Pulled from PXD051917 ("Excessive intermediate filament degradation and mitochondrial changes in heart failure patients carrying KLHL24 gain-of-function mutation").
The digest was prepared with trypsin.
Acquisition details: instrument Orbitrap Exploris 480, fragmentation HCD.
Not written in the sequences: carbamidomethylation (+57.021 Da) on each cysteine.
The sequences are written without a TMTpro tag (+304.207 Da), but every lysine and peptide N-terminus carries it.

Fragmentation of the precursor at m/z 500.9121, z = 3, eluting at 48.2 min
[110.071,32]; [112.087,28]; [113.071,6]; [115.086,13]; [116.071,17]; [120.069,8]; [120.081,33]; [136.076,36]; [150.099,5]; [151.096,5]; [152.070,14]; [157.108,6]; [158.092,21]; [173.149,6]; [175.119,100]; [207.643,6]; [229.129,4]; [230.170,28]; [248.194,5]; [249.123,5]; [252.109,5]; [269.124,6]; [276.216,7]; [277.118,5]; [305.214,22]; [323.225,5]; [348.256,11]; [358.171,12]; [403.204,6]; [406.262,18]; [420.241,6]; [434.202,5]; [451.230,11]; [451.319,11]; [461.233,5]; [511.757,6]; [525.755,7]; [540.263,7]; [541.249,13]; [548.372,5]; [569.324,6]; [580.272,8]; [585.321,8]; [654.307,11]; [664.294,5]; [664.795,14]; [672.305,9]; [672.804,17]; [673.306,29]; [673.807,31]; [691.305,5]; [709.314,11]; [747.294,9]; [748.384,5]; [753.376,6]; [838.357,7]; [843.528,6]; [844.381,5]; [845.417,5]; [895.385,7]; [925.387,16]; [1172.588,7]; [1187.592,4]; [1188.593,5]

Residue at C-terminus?
Arginine, symbol R.

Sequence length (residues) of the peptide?
Residues: 9.

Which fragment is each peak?
m/z 175.119: y1 +R
m/z 451.230: y3 +FE
m/z 580.272: y4 +E
m/z 709.314: y5 +E
m/z 838.357: y6 +E
m/z 925.387: y7 +S
m/z 541.249: y8++ +R
m/z 420.241: b1 +D
m/z 461.233: b5++
m/z 525.755: b6++ +E
m/z 157.108: y1-H2O
m/z 158.092: y1-NH3
m/z 434.202: y3-NH3
m/z 691.305: y5-H2O
m/z 112.087: imm R-NH3
m/z 120.081: imm F
m/z 305.214: intact tag

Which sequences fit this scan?
DRSEEEFER - almost certain

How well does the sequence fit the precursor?
The calculated m/z comes out at 500.9132, for an error of -2.1 ppm.

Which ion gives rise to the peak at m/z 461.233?
The m/z 461.233 peak is b5++, meaning the first 5 residues (DRSEE), charge 2+.

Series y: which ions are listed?
y1, y3, y4, y5, y6, y7 and y8.